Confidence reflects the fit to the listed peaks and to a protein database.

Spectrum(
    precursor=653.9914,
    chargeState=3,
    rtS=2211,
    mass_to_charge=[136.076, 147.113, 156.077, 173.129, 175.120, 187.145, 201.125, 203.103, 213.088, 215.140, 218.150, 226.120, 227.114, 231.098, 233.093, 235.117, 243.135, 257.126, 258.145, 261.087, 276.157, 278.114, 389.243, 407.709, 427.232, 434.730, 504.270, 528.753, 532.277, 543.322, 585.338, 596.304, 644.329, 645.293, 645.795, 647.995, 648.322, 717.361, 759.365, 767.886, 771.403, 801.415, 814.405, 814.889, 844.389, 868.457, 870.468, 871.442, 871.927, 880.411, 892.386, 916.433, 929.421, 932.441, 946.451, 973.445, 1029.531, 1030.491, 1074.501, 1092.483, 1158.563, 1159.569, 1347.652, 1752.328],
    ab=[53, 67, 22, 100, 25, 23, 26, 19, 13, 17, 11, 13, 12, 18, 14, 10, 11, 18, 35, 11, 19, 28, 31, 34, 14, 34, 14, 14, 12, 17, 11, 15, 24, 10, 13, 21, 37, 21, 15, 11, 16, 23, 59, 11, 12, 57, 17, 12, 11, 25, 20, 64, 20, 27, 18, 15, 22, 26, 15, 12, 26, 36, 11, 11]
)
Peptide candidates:
1. TVSTSHSGSFTPNNPDLAK (high, 90%)
Formula: C83H130N24O31 | Precursor mass error: +9.7 ppm | Matched intensity: 31% | Backbone bonds with an ion: 8 of 18 | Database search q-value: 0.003 | Protein match: Rap1 GTPase-activating protein 1 (Rap1gap, A2ALS5) | Protein positions: 454-472 | Species: Mus musculus | Precursor neutral mass: 1958.952 Da | Cleavage: one end was not made by the enzyme
Fragment assignments: 173.129: a(2) | 147.113: y(1) | 868.457: y(8) | 648.322: p-NH3(3+) | 434.730: y(8)(2+) | 201.125: b(2) | 880.411: y(17)(2+) | 543.322: y(5) | 771.403: y(7) | 1074.501: b(11)-H2O | 973.445: b(10)-H2O | 1092.483: b(11) | 844.389: b(9) | 1347.652: y(13) | 218.150: y(2)

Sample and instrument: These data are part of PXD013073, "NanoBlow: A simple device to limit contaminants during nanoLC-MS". The sample was obtained from Mus musculus. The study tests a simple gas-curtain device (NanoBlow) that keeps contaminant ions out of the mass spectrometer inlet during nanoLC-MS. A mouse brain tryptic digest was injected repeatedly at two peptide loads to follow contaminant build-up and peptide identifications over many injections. Recorded for this sample: material: brain tryptic digest; dose: 100 ng peptide injected. Peptides were generated by digestion with trypsin. Setup: Q Exactive, HCD.